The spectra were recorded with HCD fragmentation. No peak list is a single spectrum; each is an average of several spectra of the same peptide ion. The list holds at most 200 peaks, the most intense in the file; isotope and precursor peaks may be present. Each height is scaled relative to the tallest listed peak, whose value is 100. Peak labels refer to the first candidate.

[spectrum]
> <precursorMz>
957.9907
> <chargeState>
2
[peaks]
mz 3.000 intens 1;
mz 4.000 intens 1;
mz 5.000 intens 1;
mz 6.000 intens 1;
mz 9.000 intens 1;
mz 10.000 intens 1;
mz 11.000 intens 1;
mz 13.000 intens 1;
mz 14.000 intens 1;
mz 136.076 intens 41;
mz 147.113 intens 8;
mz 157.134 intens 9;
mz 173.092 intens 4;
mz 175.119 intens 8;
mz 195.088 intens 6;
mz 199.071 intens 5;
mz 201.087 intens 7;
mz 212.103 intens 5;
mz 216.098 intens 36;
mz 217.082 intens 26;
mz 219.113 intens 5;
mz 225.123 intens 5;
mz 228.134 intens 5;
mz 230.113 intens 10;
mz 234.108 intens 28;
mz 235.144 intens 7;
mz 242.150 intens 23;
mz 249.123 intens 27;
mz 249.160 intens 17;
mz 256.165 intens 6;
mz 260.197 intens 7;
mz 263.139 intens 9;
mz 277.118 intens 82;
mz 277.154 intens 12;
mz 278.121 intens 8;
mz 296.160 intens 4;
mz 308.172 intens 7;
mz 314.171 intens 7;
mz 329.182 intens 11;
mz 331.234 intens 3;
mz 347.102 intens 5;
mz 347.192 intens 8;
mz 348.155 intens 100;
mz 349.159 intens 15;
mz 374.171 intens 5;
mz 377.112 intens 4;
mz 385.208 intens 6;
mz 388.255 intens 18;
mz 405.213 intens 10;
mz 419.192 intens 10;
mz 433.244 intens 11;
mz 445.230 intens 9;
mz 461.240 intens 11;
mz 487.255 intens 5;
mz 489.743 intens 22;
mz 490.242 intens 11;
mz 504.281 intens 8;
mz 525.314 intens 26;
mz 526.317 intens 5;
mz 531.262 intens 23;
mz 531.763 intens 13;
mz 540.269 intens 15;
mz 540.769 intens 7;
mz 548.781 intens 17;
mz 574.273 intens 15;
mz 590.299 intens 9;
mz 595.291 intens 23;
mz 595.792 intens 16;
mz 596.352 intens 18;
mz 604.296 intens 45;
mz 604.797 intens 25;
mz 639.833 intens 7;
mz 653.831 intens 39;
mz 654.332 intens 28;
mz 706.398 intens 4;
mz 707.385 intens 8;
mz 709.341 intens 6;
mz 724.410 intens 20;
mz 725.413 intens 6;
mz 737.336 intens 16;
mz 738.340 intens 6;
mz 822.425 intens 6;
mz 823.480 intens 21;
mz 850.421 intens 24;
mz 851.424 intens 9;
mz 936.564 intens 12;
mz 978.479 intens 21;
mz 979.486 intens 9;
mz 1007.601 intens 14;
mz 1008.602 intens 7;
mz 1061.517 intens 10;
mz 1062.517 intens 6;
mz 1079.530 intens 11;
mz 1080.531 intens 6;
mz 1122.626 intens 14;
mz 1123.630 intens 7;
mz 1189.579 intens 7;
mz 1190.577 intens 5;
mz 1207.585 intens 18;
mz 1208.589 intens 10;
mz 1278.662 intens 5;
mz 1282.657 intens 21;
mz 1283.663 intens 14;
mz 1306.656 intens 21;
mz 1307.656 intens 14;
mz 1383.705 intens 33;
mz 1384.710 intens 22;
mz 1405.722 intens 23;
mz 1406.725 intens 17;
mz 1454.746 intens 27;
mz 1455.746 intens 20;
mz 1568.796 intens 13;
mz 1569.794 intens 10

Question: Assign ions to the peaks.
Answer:
- 147.113: y1
- 260.197: y2
- 331.234: y3
- 388.255: y4
- 525.314: y5
- 596.352: y6
- 724.410: y7
- 823.480: y8
- 936.564: y9
- 1007.601: y10
- 1122.626: y11
- 1282.657: y12
- 1383.705: y13
- 1454.746: y14
- 277.118: b2
- 348.155: b3
- 461.240: b4
- 707.385: y7-NH3
- 249.123: a2
- 433.244: a4
- 242.150: internal-GAL
- 256.165: internal-ALA
- 296.160: internal-EAL-H2O
- 314.171: internal-EAL
- 347.102: internal-C(cam)DA
- 377.112: internal-TC(cam)D
- 385.208: internal-EALA
- 278.121: b2 M+1
- 349.159: b3 M+1
- 526.317: y5 M+1
- 725.413: y7 M+1
- 1008.602: y10 M+1
- 1123.630: y11 M+1
- 1283.663: y12 M+1
- 1384.710: y13 M+1
- 1455.746: y14 M+1

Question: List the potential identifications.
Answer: FEALATC(cam)DALVQAHGALK (0.99)
Probably co-isolated: HGLHEYLQTQVVYLQS, 2+, precursor 957.99. Ions: b2 195.088, y2 234.108, b3 308.172, y3 347.192, b4 445.230, b5 574.273, b6 737.336, b7 850.421, b8 978.479, b9 1079.530, b10 1207.585, b11 1306.656, b12 1405.722, b13 1568.796